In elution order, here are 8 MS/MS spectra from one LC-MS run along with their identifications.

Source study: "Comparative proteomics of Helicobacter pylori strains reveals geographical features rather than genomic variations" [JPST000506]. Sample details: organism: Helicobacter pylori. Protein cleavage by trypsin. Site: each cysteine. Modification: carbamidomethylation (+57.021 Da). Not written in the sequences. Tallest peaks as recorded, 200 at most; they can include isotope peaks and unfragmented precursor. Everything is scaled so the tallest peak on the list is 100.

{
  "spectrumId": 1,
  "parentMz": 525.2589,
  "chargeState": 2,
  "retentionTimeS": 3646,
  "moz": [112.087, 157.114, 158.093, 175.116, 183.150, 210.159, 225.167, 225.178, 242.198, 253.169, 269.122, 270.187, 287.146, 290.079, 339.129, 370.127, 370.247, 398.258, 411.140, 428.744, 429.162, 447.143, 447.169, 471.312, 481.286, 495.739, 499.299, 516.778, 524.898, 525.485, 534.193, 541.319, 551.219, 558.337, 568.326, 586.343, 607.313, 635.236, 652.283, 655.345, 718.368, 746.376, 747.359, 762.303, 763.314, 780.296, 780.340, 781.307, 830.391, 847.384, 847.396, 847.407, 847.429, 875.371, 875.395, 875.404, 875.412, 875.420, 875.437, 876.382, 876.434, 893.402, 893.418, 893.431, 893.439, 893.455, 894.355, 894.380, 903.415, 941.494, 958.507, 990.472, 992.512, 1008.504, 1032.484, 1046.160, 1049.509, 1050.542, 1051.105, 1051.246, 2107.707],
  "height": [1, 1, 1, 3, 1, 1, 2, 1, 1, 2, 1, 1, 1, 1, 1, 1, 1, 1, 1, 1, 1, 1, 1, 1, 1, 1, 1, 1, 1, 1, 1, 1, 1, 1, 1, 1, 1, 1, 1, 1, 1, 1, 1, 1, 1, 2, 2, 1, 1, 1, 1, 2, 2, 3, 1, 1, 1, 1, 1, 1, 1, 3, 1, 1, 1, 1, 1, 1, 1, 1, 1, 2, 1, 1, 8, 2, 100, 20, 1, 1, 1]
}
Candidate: RLQTSCER (90%)
Intensity explained: 13%
Neutral mass: 1048.503 Da
Interpreted peaks:
112.09 → imm(R-NH3)
158.09 → y1-NH3
175.12 → y1
242.20 → a2
253.17 → b2-NH3
398.26 → b3
447.17 → y3-NH3
481.29 → b4-H2O
499.30 → b4
534.19 → y4-NH3
551.22 → y4
558.34 → a5
568.33 → b5-H2O
586.34 → b5
635.24 → y5-NH3
652.28 → y5
718.37 → a6
746.38 → b6
763.31 → y6-NH3
780.34 → y6
847.41 → a7
875.40 → b7
893.40 → y7

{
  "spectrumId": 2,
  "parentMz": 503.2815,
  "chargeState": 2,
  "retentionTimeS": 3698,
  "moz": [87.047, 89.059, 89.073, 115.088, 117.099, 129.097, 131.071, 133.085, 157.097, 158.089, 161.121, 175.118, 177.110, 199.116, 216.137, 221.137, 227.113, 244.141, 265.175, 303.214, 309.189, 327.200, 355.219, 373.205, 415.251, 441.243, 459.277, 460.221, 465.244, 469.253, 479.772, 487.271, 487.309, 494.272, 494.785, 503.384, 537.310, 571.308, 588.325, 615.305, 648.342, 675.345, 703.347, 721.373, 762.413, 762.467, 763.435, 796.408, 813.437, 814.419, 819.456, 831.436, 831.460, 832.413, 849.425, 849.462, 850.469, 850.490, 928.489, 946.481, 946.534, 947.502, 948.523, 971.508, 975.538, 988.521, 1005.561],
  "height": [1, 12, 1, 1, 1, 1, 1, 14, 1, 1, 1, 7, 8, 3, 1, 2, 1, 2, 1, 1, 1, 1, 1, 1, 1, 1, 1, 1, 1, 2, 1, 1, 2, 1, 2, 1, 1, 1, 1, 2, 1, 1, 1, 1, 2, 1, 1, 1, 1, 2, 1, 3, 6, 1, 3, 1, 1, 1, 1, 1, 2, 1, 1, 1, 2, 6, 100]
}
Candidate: RSPQFSKR (90%)
Intensity explained: 14%
Neutral mass: 1004.548 Da
Interpreted peaks:
158.09 → y1-NH3
175.12 → y1
227.11 → b2-NH3
244.14 → b2
303.21 → y2
373.21 → y6-NH3²⁺
469.25 → b4
494.27 → p-H2O²⁺
537.31 → y4
648.34 → y5-NH3
703.35 → b6
762.41 → y6
813.44 → b7-H2O
814.42 → b7-NH3
831.44 → b7
832.41 → y7-NH3
849.46 → y7
850.47 → y7+i

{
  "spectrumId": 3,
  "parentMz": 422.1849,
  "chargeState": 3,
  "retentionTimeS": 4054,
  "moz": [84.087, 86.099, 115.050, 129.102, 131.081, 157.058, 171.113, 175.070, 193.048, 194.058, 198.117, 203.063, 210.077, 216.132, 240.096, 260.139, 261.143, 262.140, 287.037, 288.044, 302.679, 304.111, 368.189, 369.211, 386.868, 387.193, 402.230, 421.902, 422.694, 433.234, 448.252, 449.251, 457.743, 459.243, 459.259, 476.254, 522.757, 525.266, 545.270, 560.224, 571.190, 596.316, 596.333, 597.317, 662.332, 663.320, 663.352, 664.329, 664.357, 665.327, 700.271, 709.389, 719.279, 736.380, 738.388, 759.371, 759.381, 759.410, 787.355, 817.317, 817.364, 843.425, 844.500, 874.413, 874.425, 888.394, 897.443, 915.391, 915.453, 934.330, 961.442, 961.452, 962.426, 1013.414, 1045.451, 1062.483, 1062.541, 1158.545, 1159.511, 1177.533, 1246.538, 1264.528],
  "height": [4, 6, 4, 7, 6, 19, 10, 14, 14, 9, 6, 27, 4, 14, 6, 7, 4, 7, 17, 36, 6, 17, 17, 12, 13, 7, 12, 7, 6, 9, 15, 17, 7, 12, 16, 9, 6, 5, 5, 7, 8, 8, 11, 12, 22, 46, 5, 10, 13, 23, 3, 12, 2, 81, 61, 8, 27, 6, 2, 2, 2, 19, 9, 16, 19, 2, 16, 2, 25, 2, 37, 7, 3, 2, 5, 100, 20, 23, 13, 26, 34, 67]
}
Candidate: SDTSDYHGGPTK (99%)
Intensity explained: 26%
Neutral mass: 1263.533 Da
Interpreted peaks:
129.10 → y1-H2O
175.07 → a2
203.06 → b2
304.11 → b3
402.23 → y4
459.26 → y5
596.32 → y6
759.38 → y7
874.41 → y8
961.44 → y9
1045.45 → y10-NH3
1062.48 → y10
1159.51 → y11-H2O
1177.53 → y11

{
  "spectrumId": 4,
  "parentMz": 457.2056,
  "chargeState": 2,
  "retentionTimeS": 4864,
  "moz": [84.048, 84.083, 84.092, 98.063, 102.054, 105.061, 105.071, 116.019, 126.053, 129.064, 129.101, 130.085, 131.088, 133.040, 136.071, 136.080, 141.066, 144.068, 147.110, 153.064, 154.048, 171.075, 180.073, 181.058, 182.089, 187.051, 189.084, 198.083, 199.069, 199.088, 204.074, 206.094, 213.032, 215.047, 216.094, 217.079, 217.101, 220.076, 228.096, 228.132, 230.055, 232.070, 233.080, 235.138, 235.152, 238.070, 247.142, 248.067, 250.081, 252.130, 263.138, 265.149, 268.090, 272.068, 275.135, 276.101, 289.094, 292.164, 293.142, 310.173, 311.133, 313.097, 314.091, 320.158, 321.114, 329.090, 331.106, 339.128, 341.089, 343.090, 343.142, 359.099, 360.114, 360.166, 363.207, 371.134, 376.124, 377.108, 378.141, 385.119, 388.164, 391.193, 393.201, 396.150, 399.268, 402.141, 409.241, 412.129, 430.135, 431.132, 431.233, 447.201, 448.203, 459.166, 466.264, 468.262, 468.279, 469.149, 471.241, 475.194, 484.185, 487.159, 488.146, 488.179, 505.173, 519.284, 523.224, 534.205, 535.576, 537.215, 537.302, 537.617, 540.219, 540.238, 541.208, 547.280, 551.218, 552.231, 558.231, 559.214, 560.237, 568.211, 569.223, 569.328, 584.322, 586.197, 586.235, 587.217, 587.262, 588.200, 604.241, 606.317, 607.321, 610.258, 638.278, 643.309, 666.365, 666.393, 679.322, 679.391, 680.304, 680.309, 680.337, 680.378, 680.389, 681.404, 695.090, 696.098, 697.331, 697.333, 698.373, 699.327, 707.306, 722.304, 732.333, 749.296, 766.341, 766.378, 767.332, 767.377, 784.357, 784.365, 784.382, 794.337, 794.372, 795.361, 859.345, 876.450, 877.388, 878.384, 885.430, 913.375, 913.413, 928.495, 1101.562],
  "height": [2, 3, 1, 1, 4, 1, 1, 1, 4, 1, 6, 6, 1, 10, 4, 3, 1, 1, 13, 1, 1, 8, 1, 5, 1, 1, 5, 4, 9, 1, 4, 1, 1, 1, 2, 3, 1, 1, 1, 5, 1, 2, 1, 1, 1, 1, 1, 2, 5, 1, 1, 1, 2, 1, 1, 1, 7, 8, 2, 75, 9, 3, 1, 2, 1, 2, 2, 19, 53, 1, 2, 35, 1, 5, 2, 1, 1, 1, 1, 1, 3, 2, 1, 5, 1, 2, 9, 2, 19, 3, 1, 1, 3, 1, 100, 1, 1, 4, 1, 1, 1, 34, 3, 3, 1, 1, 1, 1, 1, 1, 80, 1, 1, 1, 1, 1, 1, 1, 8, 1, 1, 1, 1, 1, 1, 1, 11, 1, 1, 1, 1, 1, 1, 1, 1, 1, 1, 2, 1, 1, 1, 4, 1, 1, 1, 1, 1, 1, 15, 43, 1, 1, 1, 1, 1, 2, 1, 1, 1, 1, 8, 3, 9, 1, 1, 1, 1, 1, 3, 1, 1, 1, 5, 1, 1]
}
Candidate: ESCAGVYK (99%)
Intensity explained: 63%
Neutral mass: 912.397 Da
Interpreted peaks:
102.05 → a1
129.06 → int. AG
129.10 → y1-H2O
130.09 → y1-NH3
131.09 → y1-NH3+i
147.11 → y1
189.08 → a2
199.07 → b2-H2O
217.08 → b2
228.13 → int. AGV
248.07 → int. SC
263.14 → int. VY
289.09 → int. CAG
292.16 → y2-H2O
293.14 → y2-NH3
310.17 → y2
320.16 → int. GVY
359.10 → b3-H2O
376.12 → int. SCAG
377.11 → b3
388.16 → int. CAGV
391.19 → int. AGVY
409.24 → y3
430.14 → b4-H2O
448.20 → p-H2O²⁺
466.26 → y4
487.16 → b5-H2O
505.17 → b5
537.30 → y5
586.24 → b6-H2O
604.24 → b6
680.31 → y6-NH3
697.33 → y6
749.30 → b7-H2O
766.34 → y7-H2O
767.33 → y7-NH3
784.37 → y7

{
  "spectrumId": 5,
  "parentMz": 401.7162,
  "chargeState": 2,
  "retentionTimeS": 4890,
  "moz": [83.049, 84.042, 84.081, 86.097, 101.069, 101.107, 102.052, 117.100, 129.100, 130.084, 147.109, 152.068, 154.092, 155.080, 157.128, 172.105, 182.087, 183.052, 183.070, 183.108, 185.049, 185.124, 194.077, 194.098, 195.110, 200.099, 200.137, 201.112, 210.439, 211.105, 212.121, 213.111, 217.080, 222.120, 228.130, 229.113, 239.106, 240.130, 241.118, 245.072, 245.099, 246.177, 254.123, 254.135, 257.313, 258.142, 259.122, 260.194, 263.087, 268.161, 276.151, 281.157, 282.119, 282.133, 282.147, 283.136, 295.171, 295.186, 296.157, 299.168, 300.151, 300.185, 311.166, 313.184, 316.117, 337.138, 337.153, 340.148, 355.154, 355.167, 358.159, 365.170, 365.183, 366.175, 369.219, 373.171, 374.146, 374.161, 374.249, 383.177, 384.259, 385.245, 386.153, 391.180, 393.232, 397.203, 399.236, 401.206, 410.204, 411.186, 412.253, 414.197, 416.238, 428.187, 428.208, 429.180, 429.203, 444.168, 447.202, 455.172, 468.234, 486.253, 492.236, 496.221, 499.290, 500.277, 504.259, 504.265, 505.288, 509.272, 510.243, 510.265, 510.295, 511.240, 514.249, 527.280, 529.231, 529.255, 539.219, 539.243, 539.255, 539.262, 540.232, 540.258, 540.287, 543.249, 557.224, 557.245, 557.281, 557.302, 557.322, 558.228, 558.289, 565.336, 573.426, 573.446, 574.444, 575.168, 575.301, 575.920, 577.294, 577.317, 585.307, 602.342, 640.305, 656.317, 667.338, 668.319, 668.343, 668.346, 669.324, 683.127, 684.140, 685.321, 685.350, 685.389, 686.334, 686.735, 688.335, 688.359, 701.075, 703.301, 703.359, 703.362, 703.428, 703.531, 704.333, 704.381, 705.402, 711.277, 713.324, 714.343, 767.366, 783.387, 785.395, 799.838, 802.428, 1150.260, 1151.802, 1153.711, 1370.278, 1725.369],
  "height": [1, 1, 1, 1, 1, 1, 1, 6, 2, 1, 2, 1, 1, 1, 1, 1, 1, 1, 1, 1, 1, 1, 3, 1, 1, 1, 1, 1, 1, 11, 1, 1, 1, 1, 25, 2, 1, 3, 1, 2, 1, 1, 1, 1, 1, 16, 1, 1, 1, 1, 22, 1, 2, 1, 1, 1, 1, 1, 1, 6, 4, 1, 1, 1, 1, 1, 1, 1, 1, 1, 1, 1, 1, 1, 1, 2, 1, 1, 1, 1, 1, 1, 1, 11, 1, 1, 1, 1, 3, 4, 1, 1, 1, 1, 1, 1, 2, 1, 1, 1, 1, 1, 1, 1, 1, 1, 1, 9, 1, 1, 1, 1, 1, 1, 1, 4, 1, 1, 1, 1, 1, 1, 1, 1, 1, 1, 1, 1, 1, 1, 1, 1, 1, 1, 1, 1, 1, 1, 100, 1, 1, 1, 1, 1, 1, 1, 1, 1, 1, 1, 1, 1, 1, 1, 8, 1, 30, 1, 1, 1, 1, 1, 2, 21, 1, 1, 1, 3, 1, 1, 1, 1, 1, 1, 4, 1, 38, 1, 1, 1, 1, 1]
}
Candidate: VQALDEK (99%)
Intensity explained: 78%
Neutral mass: 801.418 Da
Interpreted peaks:
84.08 → imm(K-NH3)
86.10 → imm(L/I)
101.07 → imm(Q)
101.11 → imm(K)
130.08 → y1-NH3
200.14 → a2
211.11 → b2-NH3
228.13 → b2
258.14 → y2-H2O
276.15 → y2
281.16 → b3-H2O
282.15 → b3-NH3
299.17 → b3
300.15 → int. ALD
313.18 → int. QAL
340.15 → int. LDE-H2O
358.16 → int. LDE
373.17 → y3-H2O
374.16 → y3-NH3
384.26 → a4
391.18 → y3
412.25 → b4
428.21 → int. QALD
486.25 → y4-H2O
504.27 → y4
509.27 → b5-H2O
510.24 → b5-NH3
527.28 → b5
557.28 → y5-H2O
575.30 → y5
656.32 → b6
685.35 → y6-H2O
686.33 → y6-NH3
703.36 → y6
802.43 → p

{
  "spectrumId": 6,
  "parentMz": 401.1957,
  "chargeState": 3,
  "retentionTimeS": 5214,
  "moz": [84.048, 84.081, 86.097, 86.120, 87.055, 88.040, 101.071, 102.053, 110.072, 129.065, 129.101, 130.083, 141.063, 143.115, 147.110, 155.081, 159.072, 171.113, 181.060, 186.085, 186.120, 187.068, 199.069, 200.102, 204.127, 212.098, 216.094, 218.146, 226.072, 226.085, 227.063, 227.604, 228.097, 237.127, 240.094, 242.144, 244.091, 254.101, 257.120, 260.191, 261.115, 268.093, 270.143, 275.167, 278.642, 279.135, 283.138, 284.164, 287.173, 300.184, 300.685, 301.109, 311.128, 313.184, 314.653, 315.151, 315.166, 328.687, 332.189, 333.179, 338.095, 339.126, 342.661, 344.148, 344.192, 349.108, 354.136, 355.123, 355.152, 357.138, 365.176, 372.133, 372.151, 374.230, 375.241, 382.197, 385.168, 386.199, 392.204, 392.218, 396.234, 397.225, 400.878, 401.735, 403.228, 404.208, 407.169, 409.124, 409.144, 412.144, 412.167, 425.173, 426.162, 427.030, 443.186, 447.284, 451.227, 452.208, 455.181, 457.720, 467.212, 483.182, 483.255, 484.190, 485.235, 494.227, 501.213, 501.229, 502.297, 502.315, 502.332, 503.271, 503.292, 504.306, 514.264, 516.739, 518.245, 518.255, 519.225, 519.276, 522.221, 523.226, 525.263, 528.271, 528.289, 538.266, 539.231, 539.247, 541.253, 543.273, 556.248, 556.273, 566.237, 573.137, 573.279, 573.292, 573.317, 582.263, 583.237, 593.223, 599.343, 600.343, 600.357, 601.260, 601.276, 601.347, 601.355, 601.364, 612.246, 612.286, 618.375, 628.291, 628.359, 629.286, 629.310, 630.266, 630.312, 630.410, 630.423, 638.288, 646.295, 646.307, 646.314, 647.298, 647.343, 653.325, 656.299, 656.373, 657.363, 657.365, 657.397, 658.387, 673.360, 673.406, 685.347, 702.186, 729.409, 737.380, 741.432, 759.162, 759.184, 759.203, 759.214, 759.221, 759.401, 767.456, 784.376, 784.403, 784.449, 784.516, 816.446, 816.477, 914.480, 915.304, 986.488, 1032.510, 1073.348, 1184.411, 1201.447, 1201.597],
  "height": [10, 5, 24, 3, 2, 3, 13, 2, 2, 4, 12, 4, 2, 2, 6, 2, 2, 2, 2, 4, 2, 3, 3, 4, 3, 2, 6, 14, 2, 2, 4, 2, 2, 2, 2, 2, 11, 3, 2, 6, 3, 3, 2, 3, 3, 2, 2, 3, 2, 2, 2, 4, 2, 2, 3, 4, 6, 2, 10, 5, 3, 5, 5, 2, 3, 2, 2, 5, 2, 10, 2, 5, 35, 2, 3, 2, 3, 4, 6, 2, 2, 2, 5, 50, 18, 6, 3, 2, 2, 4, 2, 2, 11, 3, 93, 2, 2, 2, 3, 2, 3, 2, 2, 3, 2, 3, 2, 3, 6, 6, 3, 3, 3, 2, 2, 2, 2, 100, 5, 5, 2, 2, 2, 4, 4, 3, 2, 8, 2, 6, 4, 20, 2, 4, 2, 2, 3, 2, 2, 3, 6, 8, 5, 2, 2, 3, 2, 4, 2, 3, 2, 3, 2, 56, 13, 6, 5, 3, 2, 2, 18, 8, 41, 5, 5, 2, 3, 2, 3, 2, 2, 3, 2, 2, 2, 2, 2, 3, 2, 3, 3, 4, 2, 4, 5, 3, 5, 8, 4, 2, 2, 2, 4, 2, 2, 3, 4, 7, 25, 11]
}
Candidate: NEQALQDANAK (99%)
Intensity explained: 48%
Neutral mass: 1200.565 Da
Interpreted peaks:
84.08 → imm(K-NH3)
86.10 → imm(L/I)
87.06 → a1
88.04 → imm(D)
101.07 → imm(Q)
129.10 → y1-H2O
147.11 → y1
186.09 → int. AN
187.07 → int. DA
200.10 → int. QA
216.09 → a2
218.15 → y2
226.09 → b2-H2O
227.06 → b2-NH3
244.09 → b2
313.18 → int. QAL
314.65 → y6-H2O²⁺
315.15 → y6-NH3²⁺
315.17 → y3-NH3
332.19 → y3
354.14 → b3-H2O
355.12 → b3-NH3
372.15 → b3
386.20 → y4-NH3
403.23 → y4
425.17 → b4-H2O
426.16 → b4-NH3
443.19 → b4
501.23 → y5-NH3
518.26 → y5
538.27 → b5-H2O
539.25 → b5-NH3
556.27 → b5
628.29 → y6-H2O
629.29 → y6-NH3
646.31 → y6
759.40 → y7

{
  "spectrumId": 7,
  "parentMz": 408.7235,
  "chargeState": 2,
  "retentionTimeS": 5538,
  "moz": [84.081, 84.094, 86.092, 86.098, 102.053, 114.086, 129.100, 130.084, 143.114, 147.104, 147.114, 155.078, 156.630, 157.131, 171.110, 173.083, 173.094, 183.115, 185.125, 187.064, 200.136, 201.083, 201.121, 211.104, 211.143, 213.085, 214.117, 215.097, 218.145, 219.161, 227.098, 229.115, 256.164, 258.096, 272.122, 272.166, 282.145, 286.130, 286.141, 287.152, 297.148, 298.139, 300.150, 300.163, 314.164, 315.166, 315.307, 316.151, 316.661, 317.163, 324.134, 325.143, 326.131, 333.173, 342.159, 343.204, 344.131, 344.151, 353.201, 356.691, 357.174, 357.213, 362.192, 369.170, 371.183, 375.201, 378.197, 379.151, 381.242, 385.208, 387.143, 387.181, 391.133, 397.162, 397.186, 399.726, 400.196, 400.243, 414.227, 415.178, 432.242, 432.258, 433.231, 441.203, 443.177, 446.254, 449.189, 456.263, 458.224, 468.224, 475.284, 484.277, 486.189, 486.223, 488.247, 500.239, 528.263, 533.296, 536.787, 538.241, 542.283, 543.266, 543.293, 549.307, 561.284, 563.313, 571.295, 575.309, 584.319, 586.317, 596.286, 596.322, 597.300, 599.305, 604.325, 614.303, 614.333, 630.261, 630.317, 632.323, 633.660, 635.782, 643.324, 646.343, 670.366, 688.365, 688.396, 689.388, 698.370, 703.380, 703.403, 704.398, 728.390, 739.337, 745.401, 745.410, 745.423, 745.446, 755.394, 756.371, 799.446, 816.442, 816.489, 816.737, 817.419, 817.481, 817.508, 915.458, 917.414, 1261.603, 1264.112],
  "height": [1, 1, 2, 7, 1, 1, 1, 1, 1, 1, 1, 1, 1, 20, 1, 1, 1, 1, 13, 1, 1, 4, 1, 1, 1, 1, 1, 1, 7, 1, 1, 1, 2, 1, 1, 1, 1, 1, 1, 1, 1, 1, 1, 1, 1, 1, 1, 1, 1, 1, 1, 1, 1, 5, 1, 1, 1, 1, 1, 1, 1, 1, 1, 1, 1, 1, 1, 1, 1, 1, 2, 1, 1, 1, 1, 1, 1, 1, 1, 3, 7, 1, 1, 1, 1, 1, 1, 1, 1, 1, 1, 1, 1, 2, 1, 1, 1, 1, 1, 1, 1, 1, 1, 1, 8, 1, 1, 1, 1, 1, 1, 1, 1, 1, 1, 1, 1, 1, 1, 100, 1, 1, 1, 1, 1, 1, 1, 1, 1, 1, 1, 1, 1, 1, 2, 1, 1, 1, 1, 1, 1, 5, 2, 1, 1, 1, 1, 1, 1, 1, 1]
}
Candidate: AIAEVDAK (99%)
Intensity explained: 78%
Neutral mass: 815.432 Da
Interpreted peaks:
84.08 → imm(K-NH3)
86.10 → imm(L/I)
102.05 → imm(E)
129.10 → y1-H2O
130.08 → y1-NH3
147.11 → y1
157.13 → a2
185.13 → b2
201.12 → y2-NH3
211.10 → int. EV-H2O
218.15 → y2
229.12 → int. EV
256.16 → b3
315.17 → y3-H2O
316.15 → y3-NH3
316.66 → y6²⁺
333.17 → y3
357.21 → a4
385.21 → b4
399.73 → p-H2O²⁺
414.23 → y4-H2O
415.18 → int. AEVD
432.24 → y4
484.28 → b5
543.27 → y5-H2O
561.28 → y5
599.31 → b6
614.30 → y6-H2O
632.32 → y6
728.39 → y7-NH3
745.41 → y7
816.44 → p

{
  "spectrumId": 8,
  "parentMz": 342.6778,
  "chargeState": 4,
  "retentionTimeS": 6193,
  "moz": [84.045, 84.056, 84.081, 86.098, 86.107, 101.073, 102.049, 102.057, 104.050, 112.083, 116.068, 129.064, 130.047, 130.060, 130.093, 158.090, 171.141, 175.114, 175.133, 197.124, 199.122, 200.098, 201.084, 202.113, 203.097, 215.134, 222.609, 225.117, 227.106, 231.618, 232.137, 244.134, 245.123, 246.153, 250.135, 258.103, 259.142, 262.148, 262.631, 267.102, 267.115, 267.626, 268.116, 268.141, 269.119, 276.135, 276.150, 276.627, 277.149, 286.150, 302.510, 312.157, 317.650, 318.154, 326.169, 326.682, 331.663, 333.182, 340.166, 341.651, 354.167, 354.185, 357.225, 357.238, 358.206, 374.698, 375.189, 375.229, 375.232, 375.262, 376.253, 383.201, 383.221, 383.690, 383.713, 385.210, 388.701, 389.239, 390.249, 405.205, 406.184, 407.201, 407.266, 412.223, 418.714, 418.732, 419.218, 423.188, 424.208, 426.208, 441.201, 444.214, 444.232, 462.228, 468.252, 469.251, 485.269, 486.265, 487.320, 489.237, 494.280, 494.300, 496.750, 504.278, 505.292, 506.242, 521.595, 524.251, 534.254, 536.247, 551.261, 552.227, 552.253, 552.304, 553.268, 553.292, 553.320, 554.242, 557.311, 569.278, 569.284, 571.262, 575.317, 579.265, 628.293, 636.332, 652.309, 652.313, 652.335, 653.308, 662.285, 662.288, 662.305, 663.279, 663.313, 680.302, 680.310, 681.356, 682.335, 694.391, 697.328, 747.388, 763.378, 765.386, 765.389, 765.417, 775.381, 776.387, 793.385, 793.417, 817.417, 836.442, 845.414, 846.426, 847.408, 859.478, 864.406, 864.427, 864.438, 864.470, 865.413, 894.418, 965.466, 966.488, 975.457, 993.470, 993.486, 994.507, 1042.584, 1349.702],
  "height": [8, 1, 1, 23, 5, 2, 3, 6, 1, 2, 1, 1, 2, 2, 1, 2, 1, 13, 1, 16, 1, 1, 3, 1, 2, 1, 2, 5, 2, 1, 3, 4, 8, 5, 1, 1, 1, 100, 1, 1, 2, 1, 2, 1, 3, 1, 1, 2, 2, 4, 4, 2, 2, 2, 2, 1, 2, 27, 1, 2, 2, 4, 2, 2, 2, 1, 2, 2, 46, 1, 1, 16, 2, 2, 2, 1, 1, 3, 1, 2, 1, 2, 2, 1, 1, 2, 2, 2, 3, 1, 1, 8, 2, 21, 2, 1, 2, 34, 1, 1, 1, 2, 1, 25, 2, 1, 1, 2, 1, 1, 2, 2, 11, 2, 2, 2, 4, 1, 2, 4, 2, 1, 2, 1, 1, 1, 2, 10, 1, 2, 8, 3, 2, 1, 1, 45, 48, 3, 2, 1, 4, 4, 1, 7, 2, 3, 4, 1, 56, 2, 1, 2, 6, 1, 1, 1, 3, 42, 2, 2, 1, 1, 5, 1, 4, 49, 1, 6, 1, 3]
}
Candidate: ERHEQIAEISR (99%)
Intensity explained: 57%
Neutral mass: 1366.682 Da
Interpreted peaks:
84.05 → imm(E-H2O)
86.10 → imm(L/I)
102.06 → a1
158.09 → y1-NH3
201.08 → int. AE
244.13 → y2-H2O
245.12 → y2-NH3
262.15 → y2
267.63 → b4-H2O²⁺
268.12 → b4-NH3²⁺
268.14 → b2-H2O
269.12 → b2-NH3
276.63 → b4²⁺
286.15 → b2
357.23 → y3-H2O
358.21 → y3-NH3
375.23 → y3
405.21 → b3-H2O
406.18 → b3-NH3
424.21 → b7-NH3²⁺
486.27 → y4-H2O
504.28 → y4
524.25 → a4
552.25 → b4
557.31 → y5-H2O
575.32 → y5
652.31 → a5
662.31 → b5-H2O
663.28 → b5-NH3
663.31 → b5-H2O+i
680.31 → b5
775.38 → b6-H2O
776.39 → b6-H2O+i
793.39 → b6
847.41 → b7-NH3
864.43 → b7
975.46 → b8-H2O
993.47 → b8